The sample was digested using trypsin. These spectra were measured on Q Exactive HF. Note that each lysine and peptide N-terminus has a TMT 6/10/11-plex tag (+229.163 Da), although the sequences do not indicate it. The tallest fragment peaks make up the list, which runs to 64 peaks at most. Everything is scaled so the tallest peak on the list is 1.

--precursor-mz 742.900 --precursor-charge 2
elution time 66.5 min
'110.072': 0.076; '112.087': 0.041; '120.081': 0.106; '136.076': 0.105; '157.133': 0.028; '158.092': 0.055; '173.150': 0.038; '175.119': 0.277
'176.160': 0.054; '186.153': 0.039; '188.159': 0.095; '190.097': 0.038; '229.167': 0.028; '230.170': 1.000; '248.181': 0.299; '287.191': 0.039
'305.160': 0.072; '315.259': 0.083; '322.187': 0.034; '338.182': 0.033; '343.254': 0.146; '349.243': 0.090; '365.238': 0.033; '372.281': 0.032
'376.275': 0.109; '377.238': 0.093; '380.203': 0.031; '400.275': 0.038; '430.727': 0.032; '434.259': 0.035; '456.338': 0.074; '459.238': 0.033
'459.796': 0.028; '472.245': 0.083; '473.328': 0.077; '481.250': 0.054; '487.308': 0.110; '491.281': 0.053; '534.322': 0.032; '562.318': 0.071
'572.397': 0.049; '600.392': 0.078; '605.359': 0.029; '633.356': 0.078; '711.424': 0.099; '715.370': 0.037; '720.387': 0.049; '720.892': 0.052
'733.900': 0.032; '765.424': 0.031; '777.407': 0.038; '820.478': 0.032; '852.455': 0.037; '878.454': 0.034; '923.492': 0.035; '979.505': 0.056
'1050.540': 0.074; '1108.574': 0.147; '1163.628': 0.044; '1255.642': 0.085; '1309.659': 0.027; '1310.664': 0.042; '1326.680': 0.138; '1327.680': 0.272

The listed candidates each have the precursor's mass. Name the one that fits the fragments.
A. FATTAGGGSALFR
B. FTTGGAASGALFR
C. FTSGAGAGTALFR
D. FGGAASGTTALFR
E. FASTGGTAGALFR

Chosen: D (FGGAASGTTALFR).

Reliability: 99%
Interpreted peaks: whole tag = 230.170, y1 = 175.119, y12 = 1108.574, imm. F = 120.081, b1 = 377.238, a1 = 349.243, b5 = 633.356, b10 = 1050.540, y2-17 = 305.160, b4 = 562.318, b9 = 979.505, y1-17 = 158.092, b3 = 491.281, b6 = 720.387, b11 = 1163.628, imm. R-17 = 112.087, b7 = 777.407, y8 = 852.455, y9 = 923.492, b2 = 434.259, y2 = 322.187, b8 = 878.454, a4 = 534.322, parent-18^2 = 733.900, y7 = 765.424, a5 = 605.359